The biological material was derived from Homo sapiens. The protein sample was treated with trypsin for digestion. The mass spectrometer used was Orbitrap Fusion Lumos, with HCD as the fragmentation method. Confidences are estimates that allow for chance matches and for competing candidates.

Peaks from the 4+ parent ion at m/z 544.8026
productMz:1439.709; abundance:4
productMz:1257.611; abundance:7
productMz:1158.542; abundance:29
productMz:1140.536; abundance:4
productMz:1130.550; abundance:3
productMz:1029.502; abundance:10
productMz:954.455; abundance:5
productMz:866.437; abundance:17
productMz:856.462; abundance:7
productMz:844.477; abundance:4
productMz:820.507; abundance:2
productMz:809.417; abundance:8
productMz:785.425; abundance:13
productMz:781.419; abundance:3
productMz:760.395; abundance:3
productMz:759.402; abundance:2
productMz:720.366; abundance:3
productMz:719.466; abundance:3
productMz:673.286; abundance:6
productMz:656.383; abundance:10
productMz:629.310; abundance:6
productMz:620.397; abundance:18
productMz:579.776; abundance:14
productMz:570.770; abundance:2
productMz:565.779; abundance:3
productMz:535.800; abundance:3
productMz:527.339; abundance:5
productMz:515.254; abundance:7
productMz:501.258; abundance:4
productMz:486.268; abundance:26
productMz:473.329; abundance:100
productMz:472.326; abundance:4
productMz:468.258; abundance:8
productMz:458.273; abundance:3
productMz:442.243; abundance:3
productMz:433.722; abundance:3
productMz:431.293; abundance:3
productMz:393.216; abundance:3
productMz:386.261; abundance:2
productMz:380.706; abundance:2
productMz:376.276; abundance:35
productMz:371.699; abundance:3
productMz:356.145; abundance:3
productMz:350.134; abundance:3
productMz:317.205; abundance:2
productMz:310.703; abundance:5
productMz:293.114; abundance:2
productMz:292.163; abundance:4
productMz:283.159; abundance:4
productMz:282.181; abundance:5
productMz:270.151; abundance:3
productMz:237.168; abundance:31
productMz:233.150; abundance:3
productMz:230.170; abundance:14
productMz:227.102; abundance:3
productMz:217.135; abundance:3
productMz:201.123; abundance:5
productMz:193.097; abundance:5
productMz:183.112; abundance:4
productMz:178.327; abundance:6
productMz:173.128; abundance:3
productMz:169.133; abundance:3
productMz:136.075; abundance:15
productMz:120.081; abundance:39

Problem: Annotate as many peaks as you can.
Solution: 473.329: y2, 120.081: immonium F, 376.276: y1, 237.168: y2++, 1158.542: b10, 486.268: b4, 620.397: y3, 866.437: b8, 136.075: immonium Y, 230.170: intact tag, 579.776: b10++, 1029.502: b9, 809.417: b7, 468.258: b4-H2O, 1257.611: b11, 515.254: b9++, 629.310: b11++, 673.286: internal PPEGYE, 310.703: y3++, 201.123: internal VT, 183.112: internal VT-H2O, 1439.709: b13-H2O, 1140.536: b10-H2O, 283.159: b5-H2O++, 292.163: b5++, 173.128: internal VT-CO, 433.722: b8++, 1130.550: a10, 719.466: y4, 350.134: internal EGY, 781.419: a7, 227.102: internal PE, 720.366: b13-H2O++, 458.273: a4, 293.114: internal YE, 570.770: b10-H2O++, 820.507: y5

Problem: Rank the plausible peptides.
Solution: ERVTPPEGYEVVTVFPK(+229.16) (prob. 99%)

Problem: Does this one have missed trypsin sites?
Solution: Missed cleavages: 1; C-terminal to R2.

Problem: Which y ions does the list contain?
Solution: y1, y2, y3, y4 and y5.

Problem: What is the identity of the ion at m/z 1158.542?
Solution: What appears at m/z 1158.542 is b10, namely the first 10 residues (ERVTPPEGYE), charge 1+.